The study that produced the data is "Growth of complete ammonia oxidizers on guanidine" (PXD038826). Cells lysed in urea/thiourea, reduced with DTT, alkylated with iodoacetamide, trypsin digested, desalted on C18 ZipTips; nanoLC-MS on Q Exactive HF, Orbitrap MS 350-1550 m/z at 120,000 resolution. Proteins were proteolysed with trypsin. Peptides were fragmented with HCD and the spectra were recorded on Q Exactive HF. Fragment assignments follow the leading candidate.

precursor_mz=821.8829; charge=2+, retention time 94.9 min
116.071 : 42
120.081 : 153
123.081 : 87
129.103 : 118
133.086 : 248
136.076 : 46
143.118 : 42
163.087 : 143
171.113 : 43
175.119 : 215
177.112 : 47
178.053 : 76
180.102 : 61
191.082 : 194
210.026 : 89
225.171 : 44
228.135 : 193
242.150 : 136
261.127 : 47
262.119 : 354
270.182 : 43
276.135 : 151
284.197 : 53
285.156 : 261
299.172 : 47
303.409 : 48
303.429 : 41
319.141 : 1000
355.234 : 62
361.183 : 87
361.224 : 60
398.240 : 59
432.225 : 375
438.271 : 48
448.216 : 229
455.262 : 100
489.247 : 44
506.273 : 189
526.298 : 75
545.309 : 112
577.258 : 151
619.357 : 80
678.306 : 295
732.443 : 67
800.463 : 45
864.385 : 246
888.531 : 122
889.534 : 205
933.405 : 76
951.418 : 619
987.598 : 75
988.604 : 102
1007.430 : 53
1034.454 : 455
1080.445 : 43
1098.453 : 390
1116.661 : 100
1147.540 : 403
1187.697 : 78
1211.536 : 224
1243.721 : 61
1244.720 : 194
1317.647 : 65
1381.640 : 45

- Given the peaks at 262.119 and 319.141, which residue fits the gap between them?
  The separation is 57.022, consistent with glycine (G) at residue mass 57.021.

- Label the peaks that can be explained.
  175.119 → y1 +R
361.183 → y3 +GE
448.216 → y4 +S
577.258 → y5 +E
678.306 → y6 +T
864.385 → y7 +W
951.418 → y8 +S
1098.453 → y9 +M[Oxidation]
1211.536 → y10 +L
1381.640 → y12 +GL
191.082 → b1 +[Carbamyl]-F
262.119 → b2 +A
319.141 → b3 +G
432.225 → b4 +L
545.309 → b5 +L
933.405 → y8-H2O
1034.454 → y9-CH4SO
1080.445 → y9-H2O
1147.540 → y10-CH4SO
1317.647 → y12-CH4SO
163.087 → a1
143.118 → internal GL-CO
171.113 → internal GL
242.150 → internal AGL
261.127 → internal LM[Oxidation]
284.197 → internal GLL
355.234 → internal AGLL
120.081 → imm F

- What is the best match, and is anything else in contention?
  [Carbamyl]-FAGLLM[Oxidation]SWTESGER
Conf.: 0.90